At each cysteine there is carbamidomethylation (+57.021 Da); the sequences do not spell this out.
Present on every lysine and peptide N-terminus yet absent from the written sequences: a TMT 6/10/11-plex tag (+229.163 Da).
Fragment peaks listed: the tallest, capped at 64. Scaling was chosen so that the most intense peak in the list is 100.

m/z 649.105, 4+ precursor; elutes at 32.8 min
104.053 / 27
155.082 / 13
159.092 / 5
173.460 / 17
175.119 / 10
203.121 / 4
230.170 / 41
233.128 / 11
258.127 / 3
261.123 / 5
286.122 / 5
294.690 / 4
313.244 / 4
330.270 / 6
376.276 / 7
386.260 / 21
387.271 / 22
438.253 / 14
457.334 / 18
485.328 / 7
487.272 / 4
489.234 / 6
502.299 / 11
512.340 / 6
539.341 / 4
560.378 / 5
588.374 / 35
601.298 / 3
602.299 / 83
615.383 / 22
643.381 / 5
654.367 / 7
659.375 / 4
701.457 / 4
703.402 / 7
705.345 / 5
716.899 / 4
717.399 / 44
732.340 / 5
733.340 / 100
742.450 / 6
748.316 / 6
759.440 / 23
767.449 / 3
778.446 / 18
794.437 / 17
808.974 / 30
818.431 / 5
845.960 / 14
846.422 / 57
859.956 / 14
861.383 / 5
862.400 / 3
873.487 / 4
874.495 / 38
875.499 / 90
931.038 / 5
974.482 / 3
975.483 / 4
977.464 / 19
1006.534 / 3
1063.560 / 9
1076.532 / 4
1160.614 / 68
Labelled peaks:
* 733.340 = b5
* 875.499 = y7
* 602.299 = b4
* 1160.614 = y10
* 846.422 = b6
* 717.399 = b9 2+
* 230.170 = whole tag
* 874.495 = y13 2+
* 588.374 = internal MVK
* 808.974 = y12 2+
* 104.053 = immonium M
* 759.440 = y11 2+
* 387.271 = y3
* 615.383 = y5
* 977.464 = b7
* 457.334 = internal VK
* 778.446 = y6
* 794.437 = b11 2+
* 859.956 = b12 2+
* 438.253 = y7 2+
* 155.082 = internal PG
* 502.299 = y4
* 233.128 = internal PY-CO
* 175.119 = y1
* 1063.560 = y9
* 489.234 = internal PYLD
* 512.340 = internal KPG
* 261.123 = internal PY
* 818.431 = a6
* 643.381 = internal KPGM
* 931.038 = y14 2+
* 705.345 = a5
* 286.122 = internal PGM
* 487.272 = b3
* 701.457 = internal LMVK
* 1076.532 = b8
* 1006.534 = y8
Likeliest peptide: EGADMLMVKPGMPYLDIVR (prob. 99%)
Mods: only the fixed ones
Elemental formula: C110[13C]8H195N25[15N]2O31S3
Monoisotopic mass: 2592.3884 Da
Bond coverage: 15 of 18
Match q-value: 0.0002
Protein's organism: Homo sapiens

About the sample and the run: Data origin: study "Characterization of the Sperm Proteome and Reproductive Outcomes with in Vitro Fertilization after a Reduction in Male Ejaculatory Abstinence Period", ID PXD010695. Source species: Homo sapiens. Enzyme: trypsin. Instrument: Orbitrap Fusion, HCD.